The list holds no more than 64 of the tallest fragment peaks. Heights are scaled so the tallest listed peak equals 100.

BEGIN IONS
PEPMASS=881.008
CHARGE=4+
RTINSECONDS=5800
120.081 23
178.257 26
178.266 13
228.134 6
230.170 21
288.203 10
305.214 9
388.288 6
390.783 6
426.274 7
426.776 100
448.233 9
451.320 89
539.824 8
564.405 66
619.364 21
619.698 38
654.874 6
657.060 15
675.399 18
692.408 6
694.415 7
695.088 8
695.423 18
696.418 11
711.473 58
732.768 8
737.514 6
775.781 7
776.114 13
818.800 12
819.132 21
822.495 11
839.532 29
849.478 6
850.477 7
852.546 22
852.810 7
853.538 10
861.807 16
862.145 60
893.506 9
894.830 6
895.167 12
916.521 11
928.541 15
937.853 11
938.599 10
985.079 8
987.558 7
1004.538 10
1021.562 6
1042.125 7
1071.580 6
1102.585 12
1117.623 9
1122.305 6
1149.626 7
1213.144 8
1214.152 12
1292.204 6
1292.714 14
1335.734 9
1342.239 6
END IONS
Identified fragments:
  451.320 y1+ +K[TMTpro]
  564.405 y2+ +L
  711.473 y3+ +F
  839.532 y4+ +Q
  938.599 y5+ +V
  737.514 b1+ +[TMTpro]-K[TMTpro]
  852.546 b2+ +D
  426.776 b2++
  539.824 b4++ +PE
  654.874 b6++ +MV
  928.541 b8++ +K[TMTpro]D
  619.364 b8+++
  985.079 b9++ +I
  657.060 b9+++
  732.768 b11+++ +IN
  775.781 b12+++ +E
  818.800 b13+++ +E
  1292.204 b14++ +E
  861.807 b14+++
  894.830 b15+++ +V
  228.134 internal IN
  1004.538 internal PEMVK[TMTpro]D
  120.081 imm. F
  305.214 tag ion
  619.698 b8+++ M+1
  776.114 b12+++ M+1
  819.132 b13+++ M+1
  895.167 b15+++ M+1
  1292.714 b14++ M+1
Proposed peptide: [TMTpro]-K[TMTpro]DPEMVK[TMTpro]DIINEEEVQFLK[TMTpro]
Certainty: 0.99
Alternative assignments: -
Matched intensity: 62%
Cleavages seen: 14 of 18
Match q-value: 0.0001
Protein match: Alanine--tRNA ligase, cytoplasmic (Aars1, Q8BGQ7)
Organism: Mus musculus
Order taken from the database: P3-E4, M5-V6, K7-D8, I10-N11

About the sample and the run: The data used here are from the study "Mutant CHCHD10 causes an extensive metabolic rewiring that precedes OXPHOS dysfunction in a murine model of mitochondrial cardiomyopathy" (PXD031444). organism=Mus musculus. Sample conditions: material: heart. Digestion protease: trypsin. Note that the data were acquired on Orbitrap Fusion Lumos with HCD fragmentation.